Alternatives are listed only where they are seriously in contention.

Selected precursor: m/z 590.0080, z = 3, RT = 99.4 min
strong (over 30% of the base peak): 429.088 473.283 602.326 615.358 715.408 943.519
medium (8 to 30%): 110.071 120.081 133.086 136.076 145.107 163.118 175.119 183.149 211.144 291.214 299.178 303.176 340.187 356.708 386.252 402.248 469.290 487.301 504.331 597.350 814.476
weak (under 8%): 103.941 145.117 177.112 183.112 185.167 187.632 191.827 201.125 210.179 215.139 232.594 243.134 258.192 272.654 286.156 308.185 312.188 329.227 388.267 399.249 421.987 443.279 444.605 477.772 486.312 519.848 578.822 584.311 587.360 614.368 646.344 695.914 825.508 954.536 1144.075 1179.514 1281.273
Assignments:
- b(5), 615.358
- y(5), 602.326
- y(4), 473.283
- y(6), 715.408
- y(8), 943.519
- y(7), 814.476
- internal PLE, 340.187
- y(1), 175.119
- internal PL-CO, 183.149
- b(5)-H2O, 597.350
- b(4)-H2O, 469.290
- y(3), 402.248
- b(4), 487.301
- internal PL, 211.144
- b(3), 386.252
- y(2), 303.176
- b(8), 954.536
- y(2)-NH3, 286.156
- internal LE, 243.134
- b(2), 329.227
- b(1), 258.192
- a(5), 587.360
- y(5)-H2O, 584.311
- internal LE-CO, 215.139
Peptide: (+144.10)-LAGTQPLEVLEAVQR
Reliability: 99%
Chemical formula: C75[13C]3H134N21[15N]O24
Calculated mass: 1767.0012 Da
Intensity explained: 57%
Bond coverage: 13 of 14
Protein match: Ubiquitin-like modifier-activating enzyme 1 (UBA1, P22314)
Species: Homo sapiens
Order taken from the database: P6-L7

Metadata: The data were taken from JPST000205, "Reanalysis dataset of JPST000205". Organism(s): Homo sapiens. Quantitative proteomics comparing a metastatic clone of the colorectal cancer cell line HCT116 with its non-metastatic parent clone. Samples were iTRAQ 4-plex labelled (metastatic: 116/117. Sample conditions: strain: HCT116; material: cells; health: colorectal cancer; itraq mix: metastatic clone (116, 117) vs non-metastatic parent clone (114, 115). Proteins were proteolysed with trypsin. Measured on LTQ Orbitrap Velos.